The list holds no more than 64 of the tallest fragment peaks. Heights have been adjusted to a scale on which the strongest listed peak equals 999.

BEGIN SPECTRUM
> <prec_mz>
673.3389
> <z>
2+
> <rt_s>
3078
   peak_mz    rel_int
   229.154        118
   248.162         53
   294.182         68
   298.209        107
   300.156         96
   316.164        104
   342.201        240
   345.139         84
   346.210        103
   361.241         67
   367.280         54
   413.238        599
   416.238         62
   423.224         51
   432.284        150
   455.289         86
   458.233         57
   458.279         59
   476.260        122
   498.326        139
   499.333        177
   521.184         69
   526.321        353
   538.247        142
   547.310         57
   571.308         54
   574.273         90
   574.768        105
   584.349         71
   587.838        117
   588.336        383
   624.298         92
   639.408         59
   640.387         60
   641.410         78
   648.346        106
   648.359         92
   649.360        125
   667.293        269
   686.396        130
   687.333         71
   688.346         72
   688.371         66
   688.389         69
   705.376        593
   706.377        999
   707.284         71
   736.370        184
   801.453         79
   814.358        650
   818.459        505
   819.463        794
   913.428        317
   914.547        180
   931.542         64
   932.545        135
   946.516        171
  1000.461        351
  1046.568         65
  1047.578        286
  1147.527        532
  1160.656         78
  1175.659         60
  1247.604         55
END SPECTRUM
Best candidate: VVFSVFEDEFK [0.99]
Modifications: none; Molecular formula: C65H92N12O19; Precursor error: +2.3 ppm; Bond coverage: 8 of 10; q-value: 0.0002
Matched peaks:
  294.182 y2+
  346.210 b3+
  423.224 y3+
  521.184 int FEDE
  538.247 y4+
  574.273 y9++
  667.293 y5+
  814.358 y6+
  913.428 y7+
  1000.461 y8+
  1147.527 y9+
Looks chimeric with: ALLDIIGTDALTK, charge 2, m/z 672.39; its peaks: y2+ 248.162, y3+ 361.241, b4+ 413.238, y4+ 432.284, b5+ 526.321, y5+ 547.310, b6+ 639.408, y6+ 648.359, y7+ 705.376, y8+ 818.459, y9+ 931.542, y10+ 1046.568

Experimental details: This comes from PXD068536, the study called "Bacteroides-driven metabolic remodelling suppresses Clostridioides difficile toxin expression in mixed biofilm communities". Source species: Phocaeicola dorei CL02T00C15. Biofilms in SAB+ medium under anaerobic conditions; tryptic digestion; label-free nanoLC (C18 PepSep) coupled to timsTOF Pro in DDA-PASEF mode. Protein cleavage by trypsin. Instrument used: timsTOF Pro.